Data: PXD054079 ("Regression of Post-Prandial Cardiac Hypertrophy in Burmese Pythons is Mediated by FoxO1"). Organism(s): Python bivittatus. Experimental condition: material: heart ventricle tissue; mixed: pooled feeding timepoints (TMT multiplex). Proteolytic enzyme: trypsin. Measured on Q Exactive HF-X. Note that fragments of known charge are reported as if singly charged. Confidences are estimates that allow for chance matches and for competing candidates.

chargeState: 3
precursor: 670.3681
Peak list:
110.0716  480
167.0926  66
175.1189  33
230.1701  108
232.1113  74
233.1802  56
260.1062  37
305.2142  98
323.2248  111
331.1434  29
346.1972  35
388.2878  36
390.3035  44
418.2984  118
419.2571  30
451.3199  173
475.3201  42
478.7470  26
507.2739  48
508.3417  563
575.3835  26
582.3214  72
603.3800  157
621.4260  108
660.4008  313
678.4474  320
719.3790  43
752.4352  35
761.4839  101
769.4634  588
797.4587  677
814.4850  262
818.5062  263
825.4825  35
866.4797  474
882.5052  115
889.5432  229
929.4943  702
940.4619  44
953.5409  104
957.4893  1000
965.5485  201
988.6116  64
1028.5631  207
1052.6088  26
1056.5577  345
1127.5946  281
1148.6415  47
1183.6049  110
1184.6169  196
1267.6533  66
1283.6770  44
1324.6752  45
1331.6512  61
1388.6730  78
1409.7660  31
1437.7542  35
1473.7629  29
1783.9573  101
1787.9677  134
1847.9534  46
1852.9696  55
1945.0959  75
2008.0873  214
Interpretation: [+304.2071]-IGQGHC[+57.0215]VAGM[+15.9949]GLGK[+304.2071] (prob. 0.99)
Modified residues: a TMTpro tag on the N-terminus, carbamidomethylation on C6, oxidation on M10 and a TMTpro tag on K14; Molecular formula: C73[13C]14H147N21[15N]4O24S2; Calculated mass: 2008.0843 Da; Cleavages seen: 13 of 13; From protein: Fibrillin-1 (LOC103048648, A0A9F2WEZ4); Precursor neutral mass: 2008.082 Da
Annotation:
110.0716	imm H
232.1113	internal C[+57.0215]V-CO
260.1062	internal C[+57.0215]V
305.2142	tag ion
331.1434	internal C[+57.0215]VA
390.3035	a1
418.2984	b1
451.3199	y1
475.3201	b2
508.3417	y2
575.3835	a3
603.3800	b3
621.4260	y3
660.4008	b4
678.4474	y4
761.4839	y5-CH4SO
769.4634	a5
797.4587	b5
818.5062	y6-CH4SO
825.4825	y5
882.5052	y6
889.5432	y7-CH4SO
929.4943	a6
940.4619	b6-NH3
953.5409	y7
957.4893	b6
988.6116	y8-CH4SO
1028.5631	a7
1052.6088	y8
1056.5577	b7
1127.5946	b8
1148.6415	y9-CH4SO
1184.6169	b9
1267.6533	b10-CH4SO
1324.6752	b11-CH4SO
1331.6512	b10
1388.6730	b11
1437.7542	b12-CH4SO